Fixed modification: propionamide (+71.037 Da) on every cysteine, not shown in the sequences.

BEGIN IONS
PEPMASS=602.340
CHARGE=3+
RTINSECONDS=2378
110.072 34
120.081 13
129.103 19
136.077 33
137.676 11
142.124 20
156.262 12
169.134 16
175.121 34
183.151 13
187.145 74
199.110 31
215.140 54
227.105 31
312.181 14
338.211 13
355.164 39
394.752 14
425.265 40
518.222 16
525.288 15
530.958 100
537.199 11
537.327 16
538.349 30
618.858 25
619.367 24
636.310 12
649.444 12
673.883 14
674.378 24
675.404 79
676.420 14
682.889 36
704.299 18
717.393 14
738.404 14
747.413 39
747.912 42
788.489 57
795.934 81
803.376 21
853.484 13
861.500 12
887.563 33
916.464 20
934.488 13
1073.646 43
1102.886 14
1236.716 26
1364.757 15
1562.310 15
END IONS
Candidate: ITPEQYWVLHILHR - 0.90
Molecular formula: C86H129N23O20 | Monoisotopic mass: 1803.9784 Da | Explained intensity: 76% | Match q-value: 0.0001 | Neutral mass: 1803.998 Da | Order not shown by the fragments: I1-T2, P3-E4
Marked peaks: y12^3+ (530.958), y12^2+ (795.934), y5 (675.404), a2 (187.145), y6 (788.489), b2 (215.140), y8 (1073.646), b12^2+ M+1 (747.912), y3 (425.265), internal PEQ (355.164), b12^2+ (747.413), y10^2+ (682.889), y1 (175.121), immonium H (110.072), y7 (887.563), immonium Y (136.077), internal PE (227.105), internal TP (199.110), y4 (538.349), y9 (1236.716), y9^2+ (618.858), y10-17^2+ (674.378), internal PEQYWV (803.376), y8^2+ (537.327), y10 (1364.757), y6^2+ (394.752), b12-18^2+ (738.404), y2 (312.181), y5^2+ (338.211)

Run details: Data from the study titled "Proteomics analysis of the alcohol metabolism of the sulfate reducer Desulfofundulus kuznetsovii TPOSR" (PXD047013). The sample originates from Desulfofundulus sp. TPOSR. The study asks which enzymes a newly isolated thermophilic sulfate reducer uses to oxidise methanol, since its methyl transferase operon is incomplete. Cells were grown with sulfate and methanol, ethanol or lactate as electron donor, in medium with or without cobalt and vitamin B12, and whole-cell proteomes were compared by label-free quantification. Conditions of this sample: strain: TPOSR (DSM 110707); genome: GCF_011393055.1; material: cells; treatment: lactate (20 mM) as electron donor; time: mid-exponential phase. Cleaved with trypsin. The peptide ions were fragmented by HCD; the mass spectrometer was Orbitrap Exploris 480.